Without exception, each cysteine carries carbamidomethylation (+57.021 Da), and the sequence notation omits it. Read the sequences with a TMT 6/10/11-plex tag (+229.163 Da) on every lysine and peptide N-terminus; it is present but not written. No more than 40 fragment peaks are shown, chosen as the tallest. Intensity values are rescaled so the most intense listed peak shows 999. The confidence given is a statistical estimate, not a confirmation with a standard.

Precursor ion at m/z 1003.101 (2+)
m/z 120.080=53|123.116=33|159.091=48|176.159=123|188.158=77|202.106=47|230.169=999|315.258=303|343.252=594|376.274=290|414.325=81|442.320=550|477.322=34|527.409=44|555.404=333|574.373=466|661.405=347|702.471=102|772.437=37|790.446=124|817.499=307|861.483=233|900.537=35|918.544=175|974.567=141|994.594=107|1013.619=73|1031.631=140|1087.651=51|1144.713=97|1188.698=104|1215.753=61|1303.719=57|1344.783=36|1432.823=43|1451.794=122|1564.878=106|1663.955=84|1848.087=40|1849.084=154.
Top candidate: IVLFDTLLAESPTK
Confidence: 0.99
Explained intensity: 87% | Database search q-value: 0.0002 | Source protein: CAAX prenyl protease (NEMVEDRAFT_v1g136688, A7SXF6) | Residues: 262-275 | Residues whose order the peaks leave open: none
Peaks accounted for:
m/z 120.080=53 imm(F)|123.116=33 none|159.091=48 none|176.159=123 none|188.158=77 none|202.106=47 none|230.169=999 tag ion|315.258=303 a1|343.252=594 b1|376.274=290 y1|414.325=81 a2|442.320=550 b2|477.322=34 y2|527.409=44 a3|555.404=333 b3|574.373=466 y3|661.405=347 y4|702.471=102 b4|772.437=37 y5-H2O|790.446=124 y5|817.499=307 b5|861.483=233 y6|900.537=35 b6-H2O|918.544=175 b6|974.567=141 y7|994.594=107 precursor-NH3++|1013.619=73 b7-H2O|1031.631=140 b7|1087.651=51 y8|1144.713=97 b8|1188.698=104 y9|1215.753=61 b9|1303.719=57 y10|1344.783=36 b10|1432.823=43 none|1451.794=122 none|1564.878=106 none|1663.955=84 none|1848.087=40 none|1849.084=154 none.

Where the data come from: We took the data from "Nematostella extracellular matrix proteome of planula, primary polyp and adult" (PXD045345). The origin of the sample is Nematostella vectensis. Peptides were produced with trypsin as the protease. Instrument for these spectra: Q Exactive.